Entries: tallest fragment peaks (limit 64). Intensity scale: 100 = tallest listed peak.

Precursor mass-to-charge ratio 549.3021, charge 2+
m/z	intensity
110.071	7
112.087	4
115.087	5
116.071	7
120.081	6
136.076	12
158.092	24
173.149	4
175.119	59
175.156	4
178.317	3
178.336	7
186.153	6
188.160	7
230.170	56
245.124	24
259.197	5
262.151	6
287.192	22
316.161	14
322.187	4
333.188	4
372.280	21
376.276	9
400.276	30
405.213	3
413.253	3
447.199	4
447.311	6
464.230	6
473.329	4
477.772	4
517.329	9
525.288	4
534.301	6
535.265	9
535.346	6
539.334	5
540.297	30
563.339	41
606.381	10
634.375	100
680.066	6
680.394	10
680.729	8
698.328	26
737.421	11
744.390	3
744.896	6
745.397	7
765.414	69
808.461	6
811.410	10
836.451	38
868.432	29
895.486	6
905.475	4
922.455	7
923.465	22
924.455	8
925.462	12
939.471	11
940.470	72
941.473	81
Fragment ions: 175.119 is y1 +R; 262.151 is y2 +S; 333.188 is y3 +A; 464.230 is y4 +M; 535.265 is y5 +A; 698.328 is y6 +Y; 811.410 is y7 +I; 287.192 is b1 +[TMT6plex]-G; 400.276 is b2 +I; 563.339 is b3 +Y; 634.375 is b4 +A; 765.414 is b5 +M; 836.451 is b6 +A; 158.092 is y1-NH3; 245.124 is y2-NH3; 316.161 is y3-NH3; 447.199 is y4-NH3; 905.475 is b7-H2O; 259.197 is a1; 372.280 is a2; 535.346 is a3; 606.381 is a4; 737.421 is a5; 808.461 is a6; 540.297 is precursor-H2O++; 112.087 is imm(R-NH3); 136.076 is imm(Y); 230.170 is whole tag
Call: [TMT6plex]-GIYAMASR
Reliability: almost certain
Modifications: a TMT 6/10/11-plex tag on the N-terminus | Monoisotopic mass: 1096.5902 Da | Precursor error: -0.5 ppm | Share of listed intensity explained: 62% | Source protein: Kinesin-like protein KIF2C (KIF2C, Q99661) | Residues: 372-379 | Measured neutral mass: 1096.590 Da | Residues the ladder does not order: none

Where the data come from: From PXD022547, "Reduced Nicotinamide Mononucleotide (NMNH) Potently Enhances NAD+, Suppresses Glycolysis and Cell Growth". Sample: Homo sapiens. Conditions of this sample: material: cultured cells. Digested with trypsin. The mass spectrometer used was Orbitrap Fusion Lumos, with HCD as the fragmentation method.